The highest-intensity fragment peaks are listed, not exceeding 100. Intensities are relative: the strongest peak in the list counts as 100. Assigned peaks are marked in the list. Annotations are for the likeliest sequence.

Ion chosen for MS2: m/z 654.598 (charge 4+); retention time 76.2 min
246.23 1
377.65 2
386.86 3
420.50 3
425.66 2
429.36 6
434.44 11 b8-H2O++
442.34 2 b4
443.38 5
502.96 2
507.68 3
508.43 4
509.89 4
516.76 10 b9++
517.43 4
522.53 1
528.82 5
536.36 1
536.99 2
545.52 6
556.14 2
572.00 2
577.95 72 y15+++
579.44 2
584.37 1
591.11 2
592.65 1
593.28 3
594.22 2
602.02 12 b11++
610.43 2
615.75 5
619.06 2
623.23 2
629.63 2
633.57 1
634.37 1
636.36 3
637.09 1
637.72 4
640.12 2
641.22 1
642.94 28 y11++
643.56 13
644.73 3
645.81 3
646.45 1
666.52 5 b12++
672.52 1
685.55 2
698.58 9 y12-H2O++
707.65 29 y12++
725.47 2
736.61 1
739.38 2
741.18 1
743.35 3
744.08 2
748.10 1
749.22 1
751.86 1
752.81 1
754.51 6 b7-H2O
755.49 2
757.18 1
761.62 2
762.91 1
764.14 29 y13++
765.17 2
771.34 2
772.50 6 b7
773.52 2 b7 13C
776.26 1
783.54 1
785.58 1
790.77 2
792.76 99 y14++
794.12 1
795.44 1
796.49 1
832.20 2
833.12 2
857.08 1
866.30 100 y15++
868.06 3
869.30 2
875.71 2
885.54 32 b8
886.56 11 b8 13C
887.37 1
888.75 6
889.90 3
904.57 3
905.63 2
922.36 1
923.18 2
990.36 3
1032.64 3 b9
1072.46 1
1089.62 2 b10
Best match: KVTLNESIFGIEPNDHAIYLDVK
Confidence: 99%
Could also be: -
PTMs: none | Calculated monoisotopic mass: 2614.3643 Da | Backbone bonds with an ion: 7 of 22 | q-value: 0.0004 | From protein: Large ribosomal subunit protein uL4 (rplD, Q8A477) | Species: Bacteroides thetaiotaomicron | Residues whose order the peaks leave open: K1-L4, N5-S7, P13-K23

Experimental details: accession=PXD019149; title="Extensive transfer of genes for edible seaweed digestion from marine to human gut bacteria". Derived from Bacteroides thetaiotaomicron. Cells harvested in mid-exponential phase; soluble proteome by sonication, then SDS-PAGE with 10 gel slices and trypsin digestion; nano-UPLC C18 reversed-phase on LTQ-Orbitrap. Peptides were generated by digestion with trypsin. Precursors were fragmented using CID; instrument: LTQ Orbitrap Classic. Fragments were measured at unit resolution, so match them within 0.5 m/z.